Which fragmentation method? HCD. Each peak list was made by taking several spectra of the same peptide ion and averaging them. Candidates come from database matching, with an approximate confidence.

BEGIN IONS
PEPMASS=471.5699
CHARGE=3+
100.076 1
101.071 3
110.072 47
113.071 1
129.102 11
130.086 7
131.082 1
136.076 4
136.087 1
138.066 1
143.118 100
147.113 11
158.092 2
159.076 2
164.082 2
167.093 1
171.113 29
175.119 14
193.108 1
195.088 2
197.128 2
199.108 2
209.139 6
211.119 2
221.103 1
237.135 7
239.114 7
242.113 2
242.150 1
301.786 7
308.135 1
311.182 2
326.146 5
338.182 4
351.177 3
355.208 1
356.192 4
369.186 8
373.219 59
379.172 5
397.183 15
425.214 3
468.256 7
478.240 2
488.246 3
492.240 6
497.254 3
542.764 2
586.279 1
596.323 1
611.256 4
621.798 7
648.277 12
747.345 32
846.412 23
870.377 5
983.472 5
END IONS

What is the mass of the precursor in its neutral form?
1411.688 Da, the result of (m/z minus 1.00728) times 3.

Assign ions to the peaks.
110.072 -> imm. H; 131.082 -> int AS-CO; 143.118 -> a2; 158.092 -> y1-NH3; 159.076 -> int AS; 171.113 -> b2; 175.119 -> y1; 199.108 -> int PT; 209.139 -> int HV-CO; 211.119 -> int TH-CO; 221.103 -> int TH-H2O; 237.135 -> int HV; 239.114 -> int TH; 242.150 -> b3; 308.135 -> int STH-H2O; 326.146 -> int STH; 338.182 -> int THV; 355.208 -> y3-H2O; 356.192 -> y3-NH3; 373.219 -> y3; 397.183 -> int ASTH; 425.214 -> int STHV; 488.246 -> y4; 492.240 -> y8++; 542.764 -> y9++; 586.279 -> y10++; 621.798 -> y11++; 648.277 -> y5; 747.345 -> y6; 846.412 -> y7; 983.472 -> y8

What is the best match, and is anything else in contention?
AVASTHVVC(cam)DPTR [99%]

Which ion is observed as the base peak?
m/z 143.118 is identified as a2, representing the first 2 residues (AV), charge 1+, minus CO.

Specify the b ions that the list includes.
b2 and b3.

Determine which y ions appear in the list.
y1, y3, y4, y5, y6, y7, y8, y9, y10 and y11.

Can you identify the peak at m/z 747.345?
Peak at m/z 747.345, assigned y6: the last 6 residues (VCDPTR), charge 1+.